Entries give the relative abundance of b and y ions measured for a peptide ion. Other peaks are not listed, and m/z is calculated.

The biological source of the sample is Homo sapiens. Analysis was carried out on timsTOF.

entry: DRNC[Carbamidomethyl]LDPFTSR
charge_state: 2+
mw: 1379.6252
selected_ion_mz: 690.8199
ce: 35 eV
mzs: [363.199, 386.178, 607.320, 659.293, 722.347, 774.320, 835.431, 995.461, 1109.504]
intensities: [380, 137, 999, 357, 143, 357, 202, 232, 214]
annotation: ["y3", "b3", "y5", "b5", "y6", "b6", "y7", "y8", "y9"]

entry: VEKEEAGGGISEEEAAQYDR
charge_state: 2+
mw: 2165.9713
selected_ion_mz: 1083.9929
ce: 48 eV
mzs: [486.256, 615.298, 686.336, 723.342, 743.357, 970.484, 1186.559, 1197.502, 1367.607, 1552.687]
intensities: [369, 380, 523, 820, 999, 309, 238, 392, 262, 820]
annotation: ["b4", "b5", "b6", "y6", "b7", "b10", "b12", "y10", "y12", "y15"]

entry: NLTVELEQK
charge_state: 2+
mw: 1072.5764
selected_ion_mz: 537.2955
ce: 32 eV
mzs: [275.171, 329.182, 404.214, 517.298, 646.341, 745.409, 799.420, 846.457]
intensities: [836, 825, 369, 999, 977, 912, 576, 554]
annotation: ["y2", "b3", "y3", "y4", "y5", "y6", "b7", "y7"]

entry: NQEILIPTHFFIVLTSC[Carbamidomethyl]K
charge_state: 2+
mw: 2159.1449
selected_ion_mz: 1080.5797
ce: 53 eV
mzs: [243.109, 372.151, 485.235, 495.223, 598.320, 608.307, 711.404, 808.456, 967.528, 1449.756, 1675.924]
intensities: [657, 537, 999, 500, 971, 712, 555, 268, 389, 231, 296]
annotation: ["b2", "b3", "b4", "y4", "b5", "y5", "b6", "b7", "y8", "y12", "y14"]

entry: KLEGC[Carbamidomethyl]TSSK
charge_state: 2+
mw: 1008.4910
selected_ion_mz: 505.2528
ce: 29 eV
mzs: [371.229, 582.255, 639.277, 768.319, 776.361, 863.393, 881.403]
intensities: [999, 883, 743, 767, 488, 743, 418]
annotation: ["b3", "y5", "y6", "y7", "b7", "b8", "y8"]

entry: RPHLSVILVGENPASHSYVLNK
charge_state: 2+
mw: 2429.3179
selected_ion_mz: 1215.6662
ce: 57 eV
mzs: [374.240, 473.308, 636.372, 860.462, 916.573, 947.495, 1015.641]
intensities: [999, 559, 348, 467, 669, 541, 816]
annotation: ["y3", "y4", "y5", "y7", "b8", "y8", "b9"]

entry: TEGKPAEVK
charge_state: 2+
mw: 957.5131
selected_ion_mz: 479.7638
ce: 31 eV
mzs: [375.224, 416.214, 446.261, 513.267, 543.314, 584.304, 671.409, 713.346, 728.430, 812.415, 857.473]
intensities: [505, 225, 414, 512, 999, 439, 512, 652, 554, 652, 225]
annotation: ["y3", "b4", "y4", "b5", "y5", "b6", "y6", "b7", "y7", "b8", "y8"]